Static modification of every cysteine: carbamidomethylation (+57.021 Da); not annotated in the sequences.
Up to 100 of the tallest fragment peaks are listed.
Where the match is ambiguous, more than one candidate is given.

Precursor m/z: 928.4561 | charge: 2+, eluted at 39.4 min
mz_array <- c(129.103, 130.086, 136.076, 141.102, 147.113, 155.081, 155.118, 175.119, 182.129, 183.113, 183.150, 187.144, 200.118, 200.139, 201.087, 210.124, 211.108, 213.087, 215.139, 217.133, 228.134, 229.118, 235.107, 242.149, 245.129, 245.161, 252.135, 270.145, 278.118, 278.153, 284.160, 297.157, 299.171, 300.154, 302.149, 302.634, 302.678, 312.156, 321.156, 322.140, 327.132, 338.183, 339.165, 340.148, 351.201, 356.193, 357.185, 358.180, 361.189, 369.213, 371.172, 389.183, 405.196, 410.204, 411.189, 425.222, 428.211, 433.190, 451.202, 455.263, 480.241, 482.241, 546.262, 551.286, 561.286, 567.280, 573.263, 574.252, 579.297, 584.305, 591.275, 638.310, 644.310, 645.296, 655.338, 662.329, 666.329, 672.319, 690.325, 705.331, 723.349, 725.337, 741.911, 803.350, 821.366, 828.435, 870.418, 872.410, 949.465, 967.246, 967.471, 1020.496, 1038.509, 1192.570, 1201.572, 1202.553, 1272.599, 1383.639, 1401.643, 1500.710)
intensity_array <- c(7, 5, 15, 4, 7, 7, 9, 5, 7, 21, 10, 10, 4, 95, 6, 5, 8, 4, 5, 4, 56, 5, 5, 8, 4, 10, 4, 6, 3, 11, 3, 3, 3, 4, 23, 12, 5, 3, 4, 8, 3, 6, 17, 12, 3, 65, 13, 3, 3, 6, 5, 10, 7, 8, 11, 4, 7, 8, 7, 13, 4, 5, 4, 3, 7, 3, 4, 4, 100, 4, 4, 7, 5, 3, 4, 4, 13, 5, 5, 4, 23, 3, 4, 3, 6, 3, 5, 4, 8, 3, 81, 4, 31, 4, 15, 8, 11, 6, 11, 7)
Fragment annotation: 147.113 [y1 +K] | 278.153 [y2 +M] | 425.222 [y3 +F] | 482.241 [y4 +G] | 579.297 [y5 +P] | 666.329 [y6 +S] | 723.349 [y7 +G] | 870.418 [y8 +F] | 967.471 [y9 +P] | 1038.509 [y10 +A] | 1201.572 [y11 +Y] | 1272.599 [y12 +A] | 1401.643 [y13 +E] | 1500.710 [y14 +V] | 228.134 [b2 +NI] | 356.193 [b3 +Q] | 455.263 [b4 +V] | 584.305 [b5 +E] | 655.338 [b6 +A] | 129.103 [y1-H2O] | 130.086 [y1-NH3] | 949.465 [y9-H2O] | 1020.496 [y10-H2O] | 1383.639 [y13-H2O] | 210.124 [b2-H2O] | 211.108 [b2-NH3] | 338.183 [b3-H2O] | 339.165 [b3-NH3] | 567.280 [b5-NH3] | 638.310 [b6-NH3] | 872.410 [b8-NH3] | 200.139 [a2] | 155.081 [int PG] | 201.087 [int EA] | 217.133 [int PF-CO] | 229.118 [int VE] | 235.107 [int AY] | 242.149 [int IQ] | 245.129 [int PF] | 300.154 [int VEA] | 302.149 [int PFG] | 389.183 [int PFGS] | 428.211 [int QVEA] | 433.190 [int PGFM] | 136.076 [immonium Y]
Call: NIQVEAYAPFGSPGFMK
Reliability: 99%
Mods: none
Chemical formula: C86H126N20O24S
Monoisotopic mass: 1854.8975 Da
Mass error: +0.1 ppm
Intensity explained: 70%
Backbone bonds with an ion: 15 of 16
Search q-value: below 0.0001
Protein: Aldo keto reductase family 1 member B4 (EmuJ_000156400, A0A087VZW9)
Location: 233-249
Neutral mass: 1854.898 Da
Order not fixed by the main ion series: N1-I2

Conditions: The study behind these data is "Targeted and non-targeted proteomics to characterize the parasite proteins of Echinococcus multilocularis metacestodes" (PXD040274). The biological material was derived from Echinococcus multilocularis. The sample: material: metacestode vesicle tissue; method: nanoLC C18, Q Exactive, data-dependent label-free. Enzymatic digestion was performed using trypsin. MS2 fragmentation method: HCD.